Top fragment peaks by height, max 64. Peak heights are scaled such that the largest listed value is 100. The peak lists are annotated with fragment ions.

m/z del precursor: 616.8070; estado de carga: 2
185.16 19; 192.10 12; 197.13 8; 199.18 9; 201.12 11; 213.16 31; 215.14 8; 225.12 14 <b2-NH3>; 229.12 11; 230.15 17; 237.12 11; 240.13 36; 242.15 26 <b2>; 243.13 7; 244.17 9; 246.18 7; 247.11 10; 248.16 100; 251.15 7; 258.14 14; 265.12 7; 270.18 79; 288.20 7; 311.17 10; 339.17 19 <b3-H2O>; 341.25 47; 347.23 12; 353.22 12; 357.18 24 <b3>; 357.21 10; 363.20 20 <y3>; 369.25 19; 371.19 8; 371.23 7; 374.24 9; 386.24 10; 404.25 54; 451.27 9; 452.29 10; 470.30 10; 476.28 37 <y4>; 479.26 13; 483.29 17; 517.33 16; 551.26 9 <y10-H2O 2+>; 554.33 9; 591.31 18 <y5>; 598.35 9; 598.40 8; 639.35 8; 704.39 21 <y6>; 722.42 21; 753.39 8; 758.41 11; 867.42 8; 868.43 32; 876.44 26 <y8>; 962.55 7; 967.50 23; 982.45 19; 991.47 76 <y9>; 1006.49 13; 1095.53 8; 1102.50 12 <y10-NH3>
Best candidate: LQDGDIDISTR
ID confidence: near certain
Molecular formula: C50H85N15O21
Monoisotopic mass: 1231.6044 Da
Precursor error: -4.1 ppm
Matched intensity: 26%
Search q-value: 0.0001
Protein's organism: Chlorobaculum tepidum
Residues the ladder does not order: L1-Q2, G4-D5, S9-R11

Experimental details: Sample species: Chlorobaculum tepidum TLS. Sample conditions: material: whole cell lysate; time: 40 hours post incubation. Digested with trypsin. Spectra were acquired by HCD fragmentation.